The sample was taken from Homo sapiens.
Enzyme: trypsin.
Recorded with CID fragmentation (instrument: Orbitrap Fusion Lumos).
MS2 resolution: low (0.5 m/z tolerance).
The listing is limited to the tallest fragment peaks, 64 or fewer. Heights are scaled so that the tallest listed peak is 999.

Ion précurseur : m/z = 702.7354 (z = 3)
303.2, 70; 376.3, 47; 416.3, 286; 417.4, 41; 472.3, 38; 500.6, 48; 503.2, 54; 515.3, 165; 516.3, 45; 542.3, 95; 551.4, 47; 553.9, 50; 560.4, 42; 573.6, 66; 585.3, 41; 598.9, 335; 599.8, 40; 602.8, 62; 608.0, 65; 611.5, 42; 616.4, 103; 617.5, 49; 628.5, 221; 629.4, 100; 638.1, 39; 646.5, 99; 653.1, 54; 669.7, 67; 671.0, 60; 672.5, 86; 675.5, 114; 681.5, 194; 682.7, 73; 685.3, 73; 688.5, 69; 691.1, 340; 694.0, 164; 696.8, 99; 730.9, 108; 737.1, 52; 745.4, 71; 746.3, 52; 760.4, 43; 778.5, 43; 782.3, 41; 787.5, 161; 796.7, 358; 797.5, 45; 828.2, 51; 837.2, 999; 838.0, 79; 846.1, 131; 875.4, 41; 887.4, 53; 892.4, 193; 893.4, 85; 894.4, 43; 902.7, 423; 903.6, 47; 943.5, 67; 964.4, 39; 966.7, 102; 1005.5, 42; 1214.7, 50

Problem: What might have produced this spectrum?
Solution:
1) (tmt)-IATIPAFGTIM(ox)ETVIQR [very strong]

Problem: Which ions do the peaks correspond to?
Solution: y2 (303.2), y3 (416.3), y5 (616.4), y6 (745.4), y7 (892.4), y8 (1005.5), y8^2 (503.2), y9^2 (553.9), y12^2 (691.1), b4 (628.5), b7 (943.5), b9^2 (551.4), b10 (1214.7), b10^2 (608.0), b11^2 (681.5), b14^2 (846.1), b15^2 (902.7), b16^2 (966.7), y7-17 (875.4), y13-18^2 (730.9), b6-18 (778.5), b9-18^2 (542.3), b10-18^2 (598.9), b11-18^2 (672.5), b14-18^2 (837.2), y4 or b3 (515.3), b13-18^2 or y14-18^2 (787.5), y14^2 or b13^2 (796.7), p-18^3 (696.8), y3 13C (417.4), y5 13C (617.5), b4 13C (629.4), y7 13C (893.4)